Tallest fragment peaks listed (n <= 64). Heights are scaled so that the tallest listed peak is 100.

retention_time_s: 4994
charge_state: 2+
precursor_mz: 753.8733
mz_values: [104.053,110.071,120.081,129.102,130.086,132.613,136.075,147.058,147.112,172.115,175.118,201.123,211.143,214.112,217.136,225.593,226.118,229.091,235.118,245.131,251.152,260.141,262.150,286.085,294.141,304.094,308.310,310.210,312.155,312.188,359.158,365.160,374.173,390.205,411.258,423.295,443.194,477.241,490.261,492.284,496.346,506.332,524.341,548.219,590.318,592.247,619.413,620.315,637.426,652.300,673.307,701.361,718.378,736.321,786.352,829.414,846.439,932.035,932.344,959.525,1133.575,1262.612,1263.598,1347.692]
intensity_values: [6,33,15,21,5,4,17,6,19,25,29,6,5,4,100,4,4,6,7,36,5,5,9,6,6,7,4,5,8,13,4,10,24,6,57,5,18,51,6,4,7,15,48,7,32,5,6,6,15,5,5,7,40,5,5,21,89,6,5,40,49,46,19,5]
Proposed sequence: MIEC[+71.0371]IQQLSQSR (confidence 90%)
Mods: propionamide on C4 | Chemical formula: C61H107N19O21S2 | Monoisotopic mass: 1505.7330 Da | Precursor error: -0.7 ppm | Backbone bonds with an ion: 10 of 11 | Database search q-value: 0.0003 | Neutral mass: 1505.732 Da | Order not fixed by the main ion series: M1-I2
Peak identities:
m/z 175.12: y1
m/z 262.15: y2
m/z 390.21: y3
m/z 477.24: y4
m/z 590.32: y5
m/z 718.38: y6
m/z 846.44: y7
m/z 959.53: y8
m/z 1133.58: y9
m/z 1262.61: y10
m/z 245.13: b2
m/z 374.17: b3
m/z 548.22: b4
m/z 701.36: y6-NH3
m/z 829.41: y7-NH3
m/z 217.14: a2
m/z 201.12: internal-LS
m/z 286.09: internal-EC[+71.0371]-H2O
m/z 304.09: internal-EC[+71.0371]
m/z 104.05: immonium M

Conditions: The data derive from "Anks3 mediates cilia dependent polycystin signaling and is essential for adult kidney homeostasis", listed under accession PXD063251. Species of origin: Mus musculus. Sample conditions: strain: Pkd1 flox/flox; Pax8rtTA; TetOCre; material: primary kidney cell culture; extract: anti-Anks3 immunoprecipitate, 75 kDa gel band. The peptides result from digestion with trypsin. The mass spectrometer used for acquisition was Q Exactive Plus.